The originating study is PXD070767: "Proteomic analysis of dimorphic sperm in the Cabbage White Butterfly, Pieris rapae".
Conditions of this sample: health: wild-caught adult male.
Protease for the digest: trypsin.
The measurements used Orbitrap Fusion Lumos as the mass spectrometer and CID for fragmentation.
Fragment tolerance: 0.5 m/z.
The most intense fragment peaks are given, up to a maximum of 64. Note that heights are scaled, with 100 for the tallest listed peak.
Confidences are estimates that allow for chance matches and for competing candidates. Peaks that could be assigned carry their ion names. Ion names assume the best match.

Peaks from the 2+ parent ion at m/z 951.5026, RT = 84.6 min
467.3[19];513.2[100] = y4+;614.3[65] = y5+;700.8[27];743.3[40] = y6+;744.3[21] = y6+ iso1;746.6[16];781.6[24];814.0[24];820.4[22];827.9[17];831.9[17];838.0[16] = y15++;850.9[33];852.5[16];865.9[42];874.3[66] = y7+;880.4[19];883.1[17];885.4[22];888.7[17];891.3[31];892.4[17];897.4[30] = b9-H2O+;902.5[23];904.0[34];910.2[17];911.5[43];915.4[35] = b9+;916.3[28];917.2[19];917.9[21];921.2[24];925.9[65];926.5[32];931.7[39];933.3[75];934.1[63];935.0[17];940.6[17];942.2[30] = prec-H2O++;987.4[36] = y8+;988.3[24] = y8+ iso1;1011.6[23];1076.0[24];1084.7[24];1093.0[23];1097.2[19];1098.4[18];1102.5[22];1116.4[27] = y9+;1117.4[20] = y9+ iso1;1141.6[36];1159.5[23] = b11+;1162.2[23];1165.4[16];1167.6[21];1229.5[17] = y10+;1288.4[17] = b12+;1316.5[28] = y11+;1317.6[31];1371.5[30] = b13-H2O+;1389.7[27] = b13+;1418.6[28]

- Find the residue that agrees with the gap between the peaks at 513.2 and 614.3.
  The interval measures 101.1 and matches threonine (T), residue mass 101.0.

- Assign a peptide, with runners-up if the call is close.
  1) LNGSITSLEIMETPQLR, 0.99

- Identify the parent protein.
  Cilia- and flagella-associated protein 52 (PIBRA_LOCUS979, A0A9P0SLT3, Pieris brassicae), residues 321 to 337 (other genes whose proteins hold it: 1).

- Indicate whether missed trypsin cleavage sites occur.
  Missed cleavages: none.

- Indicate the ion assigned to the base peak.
  The signal at m/z 513.2 corresponds to y4+, namely the last 4 residues (PQLR), charge 1+.

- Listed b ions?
  b9, b11, b12 and b13.